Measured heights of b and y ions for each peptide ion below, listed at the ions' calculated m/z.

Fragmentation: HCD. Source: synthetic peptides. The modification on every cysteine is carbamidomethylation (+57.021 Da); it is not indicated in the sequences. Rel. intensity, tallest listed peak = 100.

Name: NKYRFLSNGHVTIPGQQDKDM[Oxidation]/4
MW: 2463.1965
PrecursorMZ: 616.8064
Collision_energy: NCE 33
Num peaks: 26
136.074 7 imm Y
166.053 100 y1
237.131 7 b5^3
243.145 5 b2
281.080 12 y2
406.544 16 b10^3
409.175 18 y3
439.567 8 b11^3
467.700 94 y8^2
473.249 44 b12^3
524.202 36 y4
540.783 13 b9^2
562.302 5 b15^3
562.310 5 b4
609.312 83 b10^2
652.261 31 y5
658.847 55 b11^2
709.370 93 b12^2
709.378 93 b5
765.912 47 b13^2
780.319 6 y6
837.341 24 y7
842.950 16 b15^2
934.393 52 y8
1047.478 5 y9
1080.558 7 b9

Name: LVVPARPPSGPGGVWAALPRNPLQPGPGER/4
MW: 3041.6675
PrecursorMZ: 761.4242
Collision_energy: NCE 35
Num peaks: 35
175.119 20 y1
181.095 1 y3^2
213.160 79 b2
306.659 1 y6^2
312.228 5 b3
367.240 2 b7^2
427.230 2 y8^2
458.236 3 y4
515.257 3 y5
612.310 22 y6
659.355 16 y12^2
690.373 1 y20^3
715.897 4 y13^2
740.369 4 y7
751.415 14 y14^2
786.934 16 y15^2
803.092 11 y24^3
855.126 2 y25^3
878.805 6 y26^3
879.974 20 y16^2
911.156 100 y27^3
929.508 3 y17^2
944.179 35 y28^3
950.505 10 y9
977.202 4 y29^3
986.529 2 y19^2
1035.056 2 y20^2
1047.092 4 b21^2
1063.566 3 y21^2
1064.548 7 y10
1107.082 3 y22^2
1155.609 5 y23^2
1185.674 1 b13
1204.135 20 y24^2
1220.649 1 y11

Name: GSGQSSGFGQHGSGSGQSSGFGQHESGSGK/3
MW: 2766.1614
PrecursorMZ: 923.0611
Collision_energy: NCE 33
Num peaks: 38
145.061 63 b2
147.113 14 y1
204.134 27 y2
291.166 13 y3
330.141 21 b4
348.188 37 y4
351.164 17 y7^2
417.173 29 b5
435.220 87 y5
443.704 16 y9^2
517.239 12 y10^2
545.749 28 y11^2
564.262 72 y6
589.265 26 y12^2
632.781 26 y13^2
688.285 15 b16^2
696.811 15 y14^2
701.321 96 y7
725.321 13 y15^2
797.348 14 y17^2
829.380 16 y8
869.375 56 y19^2
886.401 100 y9
937.904 51 y20^2
1030.434 50 b11
1030.444 50 y22^2
1033.470 33 y10
1087.455 33 b12
1090.491 65 y11
1103.979 27 y23^2
1132.489 72 y24^2
1166.982 31 b25^2
1174.487 21 b13
1176.005 91 y25^2
1177.523 59 y12
1219.521 44 y26^2
1231.509 20 b14
1264.555 49 y13

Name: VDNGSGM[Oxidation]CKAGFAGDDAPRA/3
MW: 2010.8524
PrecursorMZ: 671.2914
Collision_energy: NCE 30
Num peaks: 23
215.103 49 b2
329.146 11 b3
343.209 27 y3
386.167 6 b4
386.683 5 y8^2
414.246 65 y4
460.217 6 y9^2
529.273 44 y5
588.294 11 y12^2
644.300 26 y6
668.309 18 y13^2
701.321 100 y7
741.827 11 y14^2
770.338 40 y15^2
772.358 64 y8
813.854 31 y16^2
842.364 40 y17^2
899.386 40 y18^2
919.427 12 y9
956.899 45 y19^2
976.448 32 y10
1047.485 21 y11
1175.580 3 y12

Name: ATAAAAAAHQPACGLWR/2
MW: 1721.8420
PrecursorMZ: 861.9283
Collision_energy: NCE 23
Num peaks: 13
457.241 12 b6
528.278 22 b7
633.812 7 y11^2
669.330 26 y12^2
704.849 9 y13^2
736.374 32 b9
859.424 100 y7
864.432 85 b10
987.483 48 y8
1124.542 48 y9
1195.579 30 y10
1266.616 13 y11
1337.653 8 y12

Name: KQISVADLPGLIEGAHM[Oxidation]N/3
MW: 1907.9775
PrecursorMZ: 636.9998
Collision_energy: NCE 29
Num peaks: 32
133.061 3 y1
257.161 1 b2
280.096 7 y2
314.195 1 b6^2
337.632 1 y6^2
370.245 7 b3
371.708 4 b7^2
394.174 8 y7^2
417.155 16 y3
428.250 6 b8^2
450.716 1 y8^2
457.277 3 b4
476.777 3 b9^2
488.192 6 y4
505.287 11 b10^2
527.753 100 y10^2
545.214 47 y5
556.345 9 b5
561.830 7 b11^2
584.295 3 y11^2
618.372 1 b12^2
627.382 6 b6
674.256 51 y6
742.409 56 b7
787.340 40 y7
855.493 63 b8
900.424 6 y8
957.446 19 y9
1009.568 31 b10
1054.499 22 y10
1122.652 20 b11
1235.736 1 b12